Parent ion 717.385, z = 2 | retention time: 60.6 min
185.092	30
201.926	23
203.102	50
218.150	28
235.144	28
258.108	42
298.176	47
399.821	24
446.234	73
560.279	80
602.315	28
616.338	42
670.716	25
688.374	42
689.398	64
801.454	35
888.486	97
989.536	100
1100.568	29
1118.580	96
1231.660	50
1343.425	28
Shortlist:
* TTLETSLKNPSSR (confident, 99%)
Intensity explained: 73%
Cleavages seen: 8 of 12
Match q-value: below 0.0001
From protein: Alpha-amylase family protein (CT0304, Q8KFM2)
Measured neutral mass: 1432.755 Da
Residues the ladder does not order: P10-R13
Peak identities:
185.092	30 "b2-H2O"
201.926	23 "?"
203.102	50 "b2"
218.150	28 "?"
235.144	28 "?"
258.108	42 "?"
298.176	47 "b3-H2O"
399.821	24 "?"
446.234	73 "y4"
560.279	80 "y5"
602.315	28 "?"
616.338	42 "y11++"
670.716	25 "?"
688.374	42 "y6"
689.398	64 "?"
801.454	35 "y7"
888.486	97 "y8"
989.536	100 "y9"
1100.568	29 "y10-H2O"
1118.580	96 "y10"
1231.660	50 "y11"
1343.425	28 "?"

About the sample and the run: In terms of species, the sample is from Chlorobaculum tepidum TLS. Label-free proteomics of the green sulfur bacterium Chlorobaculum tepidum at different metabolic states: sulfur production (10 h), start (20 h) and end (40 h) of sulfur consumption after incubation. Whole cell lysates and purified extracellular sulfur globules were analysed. Proteins were cut into peptides with trypsin. Fragmentation by HCD.